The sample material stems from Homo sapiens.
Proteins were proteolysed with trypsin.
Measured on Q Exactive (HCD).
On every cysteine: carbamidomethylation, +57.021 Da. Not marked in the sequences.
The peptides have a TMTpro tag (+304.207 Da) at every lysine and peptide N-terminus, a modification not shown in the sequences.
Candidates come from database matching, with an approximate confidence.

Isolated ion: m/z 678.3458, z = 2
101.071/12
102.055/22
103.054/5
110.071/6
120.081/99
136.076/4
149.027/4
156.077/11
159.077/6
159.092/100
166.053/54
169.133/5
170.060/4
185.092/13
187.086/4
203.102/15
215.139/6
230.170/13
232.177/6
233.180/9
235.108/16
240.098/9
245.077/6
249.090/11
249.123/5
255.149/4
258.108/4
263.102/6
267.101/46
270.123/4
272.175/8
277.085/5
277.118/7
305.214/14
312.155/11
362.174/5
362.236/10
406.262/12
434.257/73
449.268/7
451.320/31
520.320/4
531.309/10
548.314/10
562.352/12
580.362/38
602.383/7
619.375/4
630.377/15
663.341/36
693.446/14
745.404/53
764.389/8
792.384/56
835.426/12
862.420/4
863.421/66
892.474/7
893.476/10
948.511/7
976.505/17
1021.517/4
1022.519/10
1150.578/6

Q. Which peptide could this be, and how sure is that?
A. GWDEALLTM(ox) (0.99)

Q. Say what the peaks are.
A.
102.06 → imm(E)
159.09 → imm(W)
166.05 → y1
203.10 → y2-64
249.09 → y2-18
267.10 → y2
305.21 → cleaved tag
362.17 → y3-18
362.24 → b1
520.32 → a2
548.31 → b2
663.34 → b3
764.39 → a4
792.38 → b4
835.43 → a5
863.42 → b5
948.51 → a6
976.51 → b6

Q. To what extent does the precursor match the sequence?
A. m/z (calc) = 678.3454; error = +0.5 ppm.

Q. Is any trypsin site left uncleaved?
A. Zero.